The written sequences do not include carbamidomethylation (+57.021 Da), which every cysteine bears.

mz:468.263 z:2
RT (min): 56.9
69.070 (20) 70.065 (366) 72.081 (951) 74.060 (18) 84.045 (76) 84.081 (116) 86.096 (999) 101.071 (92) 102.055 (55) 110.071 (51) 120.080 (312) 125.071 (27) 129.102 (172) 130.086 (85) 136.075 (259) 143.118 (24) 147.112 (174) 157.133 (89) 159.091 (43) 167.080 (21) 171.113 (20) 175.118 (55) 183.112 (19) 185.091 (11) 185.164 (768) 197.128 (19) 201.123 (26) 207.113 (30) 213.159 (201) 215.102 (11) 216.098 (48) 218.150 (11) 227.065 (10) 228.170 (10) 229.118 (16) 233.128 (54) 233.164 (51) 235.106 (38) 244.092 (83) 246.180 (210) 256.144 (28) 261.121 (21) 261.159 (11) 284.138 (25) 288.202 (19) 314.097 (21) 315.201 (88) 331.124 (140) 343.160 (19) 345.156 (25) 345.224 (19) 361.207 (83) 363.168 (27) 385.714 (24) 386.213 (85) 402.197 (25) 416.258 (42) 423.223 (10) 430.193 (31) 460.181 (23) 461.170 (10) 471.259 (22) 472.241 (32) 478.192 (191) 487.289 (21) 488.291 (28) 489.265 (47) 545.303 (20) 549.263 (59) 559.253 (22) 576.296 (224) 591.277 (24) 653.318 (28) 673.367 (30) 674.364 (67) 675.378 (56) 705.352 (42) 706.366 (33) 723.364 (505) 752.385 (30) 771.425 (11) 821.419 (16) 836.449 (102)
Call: VLFSQDVK
Probability correct: 99%
Next best: none found
Modifications: none
Formula: C43H70N10O13
Calculated mass: 934.5124 Da
Taxon: Mytilus edulis
Ions assigned:
72.081 imm(V)
84.045 imm(Q-NH3)
84.081 imm(K-NH3)
86.096 imm(L/I)
101.071 imm(Q)
120.080 imm(F)
129.102 y1-H2O
130.086 y1-NH3
147.112 y1
185.164 a2
207.113 int(FS-CO)
213.159 b2
215.102 int(DV)
216.098 int(SQ)
228.170 y2-H2O
233.164 int(LF-CO)
235.106 int(FS)
244.092 int(QD)
246.180 y2
261.159 int(LF)
331.124 int(SQD)
343.160 int(QDV)
361.207 y3
430.193 int(SQDV)
471.259 y4-H2O
472.241 y4-NH3
478.192 int(FSQD)
489.265 y4
576.296 y5
705.352 y6-H2O
723.364 y6
836.449 y7

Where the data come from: Organism(s): Mytilus edulis. Sample details: material: digestive gland mitochondria; extract: phosphoprotein enrichment; treatment: normoxic control. Digest: trypsin. Tandem mass spectra were obtained on Q Exactive.